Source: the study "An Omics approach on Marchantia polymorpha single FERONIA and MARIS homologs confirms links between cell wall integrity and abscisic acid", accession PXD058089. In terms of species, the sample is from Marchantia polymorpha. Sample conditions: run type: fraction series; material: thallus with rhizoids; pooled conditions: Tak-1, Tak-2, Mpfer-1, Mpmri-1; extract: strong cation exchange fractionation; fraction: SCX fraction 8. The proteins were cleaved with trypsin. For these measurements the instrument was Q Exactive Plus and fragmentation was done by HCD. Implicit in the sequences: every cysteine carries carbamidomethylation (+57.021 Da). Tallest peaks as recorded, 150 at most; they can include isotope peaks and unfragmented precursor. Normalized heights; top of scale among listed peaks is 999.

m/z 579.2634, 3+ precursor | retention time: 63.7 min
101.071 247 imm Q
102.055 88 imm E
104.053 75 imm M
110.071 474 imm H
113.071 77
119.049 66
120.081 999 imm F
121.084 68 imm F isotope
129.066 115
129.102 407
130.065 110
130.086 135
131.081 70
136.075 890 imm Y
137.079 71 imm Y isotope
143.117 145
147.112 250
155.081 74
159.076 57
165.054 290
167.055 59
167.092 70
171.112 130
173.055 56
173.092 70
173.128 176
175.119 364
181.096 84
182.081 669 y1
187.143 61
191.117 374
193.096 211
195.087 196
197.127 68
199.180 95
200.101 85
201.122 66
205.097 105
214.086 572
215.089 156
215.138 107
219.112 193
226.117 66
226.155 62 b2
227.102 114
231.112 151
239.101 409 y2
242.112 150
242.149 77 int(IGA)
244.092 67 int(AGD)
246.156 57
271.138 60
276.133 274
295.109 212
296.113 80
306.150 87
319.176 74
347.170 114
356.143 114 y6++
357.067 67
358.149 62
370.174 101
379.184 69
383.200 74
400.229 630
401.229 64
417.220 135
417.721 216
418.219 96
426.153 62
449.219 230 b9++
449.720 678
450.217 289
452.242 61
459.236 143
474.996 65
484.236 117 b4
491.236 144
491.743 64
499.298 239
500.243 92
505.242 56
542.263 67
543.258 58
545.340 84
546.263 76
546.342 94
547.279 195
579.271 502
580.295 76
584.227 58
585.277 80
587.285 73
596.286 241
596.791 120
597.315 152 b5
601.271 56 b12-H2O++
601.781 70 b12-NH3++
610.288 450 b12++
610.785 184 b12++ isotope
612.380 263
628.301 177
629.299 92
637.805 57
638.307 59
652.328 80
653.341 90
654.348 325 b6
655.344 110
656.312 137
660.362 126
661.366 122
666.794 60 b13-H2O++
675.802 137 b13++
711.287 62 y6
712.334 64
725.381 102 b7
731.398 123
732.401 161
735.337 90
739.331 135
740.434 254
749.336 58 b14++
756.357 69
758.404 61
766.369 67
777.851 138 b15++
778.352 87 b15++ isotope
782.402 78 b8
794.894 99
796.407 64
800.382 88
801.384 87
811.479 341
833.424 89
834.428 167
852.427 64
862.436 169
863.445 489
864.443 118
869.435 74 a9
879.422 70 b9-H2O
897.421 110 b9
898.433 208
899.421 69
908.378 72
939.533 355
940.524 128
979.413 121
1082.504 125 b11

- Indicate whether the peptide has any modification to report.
  No modifications to list.

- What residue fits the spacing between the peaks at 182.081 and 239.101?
  The gap comes to 57.020. The residue that fits is glycine (G), residue mass 57.021.

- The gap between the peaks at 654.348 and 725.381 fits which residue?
  For a gap of 71.033, the match is alanine (A), with residue mass 71.037.

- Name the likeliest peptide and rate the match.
  KPEEIGAGDQGHMFGY
How sure: 0.99

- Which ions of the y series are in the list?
  y1, y2 and y6.

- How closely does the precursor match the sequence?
  The m/z calculates to 579.2630, so the error is +0.7 ppm.